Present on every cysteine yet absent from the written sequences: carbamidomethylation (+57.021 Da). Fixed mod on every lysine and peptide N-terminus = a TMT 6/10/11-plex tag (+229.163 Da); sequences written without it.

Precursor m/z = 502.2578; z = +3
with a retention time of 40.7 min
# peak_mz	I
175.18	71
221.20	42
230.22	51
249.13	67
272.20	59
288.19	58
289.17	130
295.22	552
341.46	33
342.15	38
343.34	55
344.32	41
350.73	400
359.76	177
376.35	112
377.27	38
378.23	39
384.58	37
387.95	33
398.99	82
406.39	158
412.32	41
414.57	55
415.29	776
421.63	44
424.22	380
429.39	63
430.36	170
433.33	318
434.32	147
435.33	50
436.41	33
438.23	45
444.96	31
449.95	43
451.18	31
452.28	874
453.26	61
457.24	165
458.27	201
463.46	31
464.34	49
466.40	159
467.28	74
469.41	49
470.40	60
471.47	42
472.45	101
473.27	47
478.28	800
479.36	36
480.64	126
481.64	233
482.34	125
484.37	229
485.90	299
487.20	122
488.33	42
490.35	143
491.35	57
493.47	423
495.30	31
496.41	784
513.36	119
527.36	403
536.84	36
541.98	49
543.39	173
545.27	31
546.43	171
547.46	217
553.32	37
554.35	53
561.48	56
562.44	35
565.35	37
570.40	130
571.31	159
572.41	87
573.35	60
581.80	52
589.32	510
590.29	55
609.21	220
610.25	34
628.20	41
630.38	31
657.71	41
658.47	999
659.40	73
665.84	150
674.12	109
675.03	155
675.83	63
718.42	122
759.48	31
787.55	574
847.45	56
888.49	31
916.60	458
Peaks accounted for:
658.47 b4
452.28 y3
496.41 prec-H2O(3+)
787.55 b5
295.22 y4(2+)
589.32 y4
916.60 b6
527.36 b7(2+)
424.22 y6(2+)
481.64 y7(2+)
609.21 b8(2+)
359.76 y5(2+)
543.39 b3
430.36 b2
571.31 y4-H2O
665.84 b9(2+)
289.17 y2
718.42 y5
659.40 b4 iso1
175.18 y1
453.26 y3 iso1
847.45 y6
343.34 b1
590.29 y4 iso1
581.80 y9(2+)
412.32 b2-H2O
Peptide: LSLDEEHYNR 0.99
Formula: C62[13C]4H102N17[15N]O22; Calculated mass: 1503.7521 Da; Explained intensity: 49%; Backbone bonds with an ion: 9 of 9; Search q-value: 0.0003; Source protein: Intermembrane lipid transfer protein VPS13B (VPS13B, Q7Z7G8); Residues: 3726-3735; Observed mass: 1503.752 Da; Order taken from the database: none

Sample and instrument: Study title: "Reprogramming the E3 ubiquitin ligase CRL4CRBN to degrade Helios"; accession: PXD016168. Material from Homo sapiens was analysed. Sample conditions: run type: fraction series; strain: Jurkat; material: cells; health: T-cell acute lymphoblastic leukemia cell line; time: 4 hours; tmt channels: vehicle (DMSO) x3, ALV1 1 µM, ALV2 1 µM; fraction: 13. Digestion of the proteins employed trypsin. Instrument and fragmentation method: Orbitrap Fusion Lumos, CID. Fragment tolerance: 0.5 m/z.